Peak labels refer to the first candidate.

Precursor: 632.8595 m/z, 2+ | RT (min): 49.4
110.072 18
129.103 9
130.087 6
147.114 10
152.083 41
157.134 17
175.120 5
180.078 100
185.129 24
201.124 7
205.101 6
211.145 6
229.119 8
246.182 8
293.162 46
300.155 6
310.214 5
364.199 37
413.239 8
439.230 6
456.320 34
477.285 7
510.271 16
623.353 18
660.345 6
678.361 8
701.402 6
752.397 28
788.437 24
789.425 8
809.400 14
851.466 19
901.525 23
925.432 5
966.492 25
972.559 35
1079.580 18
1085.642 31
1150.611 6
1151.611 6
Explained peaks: 110.072: imm(H); 129.103: y1-H2O; 130.087: y1-NH3; 147.114: y1; 152.083: a1; 157.134: int. LA-CO; 180.078: b1; 185.129: int. LA; 201.124: int. IS; 211.145: int. PL; 246.182: y2; 293.162: b2; 310.214: int. PLV; 364.199: b3; 456.320: y4; 477.285: b4; 510.271: b9^2; 660.345: b6-H2O; 678.361: b6; 701.402: y6; 788.437: y7; 809.400: b7; 901.525: y8; 972.559: y9; 1085.642: y10
Leading candidate: [+42.0106]-HLAISNMPLVK 0.99
Modified residues: acetylation on the N-terminus; Formula: C57H97N15O15S; Theoretical neutral mass: 1263.7009 Da; Mass error: +2.8 ppm; Bonds covered: 9 of 10; Precursor neutral mass: 1263.704 Da; Order not fixed by the main ion series: P8-L9

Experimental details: The sample derives from Homo sapiens. Digested with trypsin. The fragments were produced by HCD.